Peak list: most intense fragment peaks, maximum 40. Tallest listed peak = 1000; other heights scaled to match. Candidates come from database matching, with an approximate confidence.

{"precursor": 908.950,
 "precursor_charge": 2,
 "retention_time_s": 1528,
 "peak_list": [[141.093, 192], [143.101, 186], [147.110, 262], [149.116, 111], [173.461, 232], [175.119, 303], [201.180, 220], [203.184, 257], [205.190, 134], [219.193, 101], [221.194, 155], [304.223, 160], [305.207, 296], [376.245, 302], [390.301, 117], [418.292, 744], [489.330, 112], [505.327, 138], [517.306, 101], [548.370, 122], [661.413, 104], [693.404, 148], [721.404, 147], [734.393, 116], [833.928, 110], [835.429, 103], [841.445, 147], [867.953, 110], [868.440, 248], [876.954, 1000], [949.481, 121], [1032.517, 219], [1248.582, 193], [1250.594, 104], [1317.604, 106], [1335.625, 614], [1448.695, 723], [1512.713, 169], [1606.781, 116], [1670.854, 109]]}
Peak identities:
175.119 y1 +R
734.393 y7
835.429 y8 +T
949.481 y9 +N
418.292 b1 +[iTRAQ8plex]-L
505.327 b2 +S
721.404 b4 +SE
868.440 b5 +M[Oxidation]
1248.582 y12-CH4SO
390.301 a1
693.404 a4
876.954 precursor-CH4SO²⁺
ID: [iTRAQ8plex]-LSSEM[Oxidation]NTSTVNSAR (near certain)
Modified residues: an iTRAQ 8-plex tag on the N-terminus and oxidation on M5
Explained intensity: 38%
Backbone bonds with an ion: 7 of 13
Measured neutral mass: 1815.885 Da
Residues the ladder does not order: S3-E4, S8-A13

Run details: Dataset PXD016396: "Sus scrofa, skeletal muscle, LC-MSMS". Origin (species): Sus scrofa domesticus. The digest was prepared with trypsin. For these measurements the instrument was Orbitrap Fusion and fragmentation was done by HCD.